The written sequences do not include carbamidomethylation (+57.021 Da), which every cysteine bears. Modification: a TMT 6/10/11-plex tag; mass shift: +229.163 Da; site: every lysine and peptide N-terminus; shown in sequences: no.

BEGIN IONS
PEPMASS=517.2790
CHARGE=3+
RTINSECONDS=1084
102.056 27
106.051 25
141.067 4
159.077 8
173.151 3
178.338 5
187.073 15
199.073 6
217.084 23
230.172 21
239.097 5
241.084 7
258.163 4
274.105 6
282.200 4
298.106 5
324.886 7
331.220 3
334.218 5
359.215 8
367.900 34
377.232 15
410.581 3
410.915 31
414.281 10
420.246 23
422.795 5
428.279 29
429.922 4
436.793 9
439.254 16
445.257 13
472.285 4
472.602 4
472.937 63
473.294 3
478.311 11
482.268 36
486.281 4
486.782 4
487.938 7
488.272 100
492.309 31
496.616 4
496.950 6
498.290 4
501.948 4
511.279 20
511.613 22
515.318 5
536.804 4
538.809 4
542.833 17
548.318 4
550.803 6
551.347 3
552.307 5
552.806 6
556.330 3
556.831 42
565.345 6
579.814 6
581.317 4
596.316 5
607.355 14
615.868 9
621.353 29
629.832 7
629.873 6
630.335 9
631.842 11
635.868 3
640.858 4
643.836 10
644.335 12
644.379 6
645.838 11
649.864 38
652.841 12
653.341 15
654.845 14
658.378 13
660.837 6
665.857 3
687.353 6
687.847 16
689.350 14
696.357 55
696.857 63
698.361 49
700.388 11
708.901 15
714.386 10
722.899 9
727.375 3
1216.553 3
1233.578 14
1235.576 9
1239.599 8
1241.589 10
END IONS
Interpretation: ERKQEEGES 99%
Modified residues: only the fixed ones
Molecular formula: C58[13C]8H110N16[15N]2O24
Share of listed intensity explained: 29%
Order not fixed by the main ion series: Q4-E5
Fragment annotation: y1 106.051 | y8 2+ 596.316 | b1 359.215 | b2 515.318 | b2 2+ 258.163 | b3 2+ 436.793 | b5 2+ 565.345 | b6 2+ 629.873 | b7 2+ 658.378 | b8 2+ 722.899 | y2-H2O 217.084 | y3-H2O 274.105 | b2-NH3 498.290 | b3-NH3 2+ 428.279 | b4-NH3 2+ 492.309 | b5-NH3 2+ 556.831 | b6-NH3 2+ 621.353 | b7-NH3 2+ 649.864 | b8-NH3 2+ 714.386 | a1 331.220 | p-H2O 3+ 511.279 | immonium E 102.056 | cleaved tag 230.172 | p-H2O 3+ isotope 511.613

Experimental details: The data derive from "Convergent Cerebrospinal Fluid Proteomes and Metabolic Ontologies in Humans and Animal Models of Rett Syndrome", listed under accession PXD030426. The study covers Homo sapiens and Rattus norvegicus. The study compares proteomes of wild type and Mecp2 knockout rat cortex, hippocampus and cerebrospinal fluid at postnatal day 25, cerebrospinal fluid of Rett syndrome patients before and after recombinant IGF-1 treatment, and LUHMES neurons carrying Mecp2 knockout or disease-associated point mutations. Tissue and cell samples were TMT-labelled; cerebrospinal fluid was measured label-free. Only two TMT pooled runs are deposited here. Tissue lysed in 8 M urea Tris buffer with protease and phosphatase inhibitors, trypsin digested overnight, TMT labelled and pooled; analysed on Orbitrap Fusion Lumos. Proteins were digested with trypsin. How were the spectra acquired? On Orbitrap Fusion Lumos, using HCD.